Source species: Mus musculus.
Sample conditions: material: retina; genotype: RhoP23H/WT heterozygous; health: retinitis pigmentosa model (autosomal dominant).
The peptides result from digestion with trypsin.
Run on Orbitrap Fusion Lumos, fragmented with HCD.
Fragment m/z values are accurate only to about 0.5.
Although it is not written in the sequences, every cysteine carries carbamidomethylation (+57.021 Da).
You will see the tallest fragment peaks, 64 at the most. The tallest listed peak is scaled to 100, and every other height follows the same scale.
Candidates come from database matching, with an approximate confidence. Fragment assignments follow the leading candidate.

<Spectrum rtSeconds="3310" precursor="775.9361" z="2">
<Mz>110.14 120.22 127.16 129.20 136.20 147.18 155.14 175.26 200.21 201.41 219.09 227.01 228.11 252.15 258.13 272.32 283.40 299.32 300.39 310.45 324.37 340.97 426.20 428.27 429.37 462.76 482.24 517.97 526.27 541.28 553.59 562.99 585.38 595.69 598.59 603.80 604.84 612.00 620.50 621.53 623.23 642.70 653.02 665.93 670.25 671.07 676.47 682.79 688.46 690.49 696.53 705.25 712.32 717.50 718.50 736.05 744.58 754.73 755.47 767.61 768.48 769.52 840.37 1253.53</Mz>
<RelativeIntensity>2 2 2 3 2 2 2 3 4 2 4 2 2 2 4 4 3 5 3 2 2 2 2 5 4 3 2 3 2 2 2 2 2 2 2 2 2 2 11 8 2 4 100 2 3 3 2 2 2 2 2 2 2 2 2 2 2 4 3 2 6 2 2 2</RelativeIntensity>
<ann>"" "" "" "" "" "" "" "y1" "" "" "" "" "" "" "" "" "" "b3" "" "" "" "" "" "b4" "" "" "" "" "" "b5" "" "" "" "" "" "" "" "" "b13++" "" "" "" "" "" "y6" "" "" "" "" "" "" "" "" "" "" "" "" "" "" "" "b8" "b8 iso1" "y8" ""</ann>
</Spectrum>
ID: AVQELGLGLSASLHR (confident)
Molecular formula: C67H115N21O21
Matched intensity: 14%
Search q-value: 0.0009
Source protein: Rootletin (Crocc, Q8CJ40)
Location: 336-350
Neutral mass: 1549.858 Da
Order not shown by the fragments: A1-Q3, G6-L7, S10-L13